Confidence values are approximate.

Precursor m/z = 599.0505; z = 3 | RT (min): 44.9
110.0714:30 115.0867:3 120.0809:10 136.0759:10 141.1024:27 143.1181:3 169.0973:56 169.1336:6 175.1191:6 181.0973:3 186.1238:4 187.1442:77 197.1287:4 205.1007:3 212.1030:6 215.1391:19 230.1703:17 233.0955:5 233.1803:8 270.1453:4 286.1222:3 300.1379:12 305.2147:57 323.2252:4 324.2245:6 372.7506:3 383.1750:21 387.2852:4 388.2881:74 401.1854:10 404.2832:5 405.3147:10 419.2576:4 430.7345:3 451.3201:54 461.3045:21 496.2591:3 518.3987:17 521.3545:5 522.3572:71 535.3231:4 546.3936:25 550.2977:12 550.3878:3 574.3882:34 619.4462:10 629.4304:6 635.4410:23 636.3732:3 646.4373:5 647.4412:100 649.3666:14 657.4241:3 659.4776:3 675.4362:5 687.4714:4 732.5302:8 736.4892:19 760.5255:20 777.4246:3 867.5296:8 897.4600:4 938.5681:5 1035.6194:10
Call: TLK[+304.2071]IPAMTIAK[+304.2071]
Confidence in the match: 0.99
Modifications: a TMTpro tag on K3 and a TMTpro tag on K11
Mass error: -0.1 ppm
Bond coverage: 9 of 10
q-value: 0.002
Protein match: 60 kDa heat shock protein, mitochondrial (HSPD1, P10809)
Protein positions: 471-481
What each peak is:
451.3201  y1
522.3572  y2
635.4410  y3
736.4892  y4
867.5296  y5
938.5681  y6
1035.6194  y7
215.1391  b2
647.4412  b3
324.2245  b3++
760.5255  b4
197.1287  b2-H2O
629.4304  b3-H2O
187.1442  a2
619.4462  a3
732.5302  a4
141.1024  internal PA-CO
169.0973  internal PA
205.1007  internal MT-CO
233.0955  internal MT
300.1379  internal PAM
401.1854  internal PAMT
518.3987  internal LK[+304.2071]-CO
546.3936  internal LK[+304.2071]
659.4776  internal LK[+304.2071]I
305.2147  whole tag

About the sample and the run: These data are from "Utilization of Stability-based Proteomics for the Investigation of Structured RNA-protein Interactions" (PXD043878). Sample species: Homo sapiens. Conditions of this sample: strain: LNCaP; material: nuclear lysate. The proteins had been digested by trypsin. Fragmentation by HCD; spectra measured on Orbitrap Exploris 480.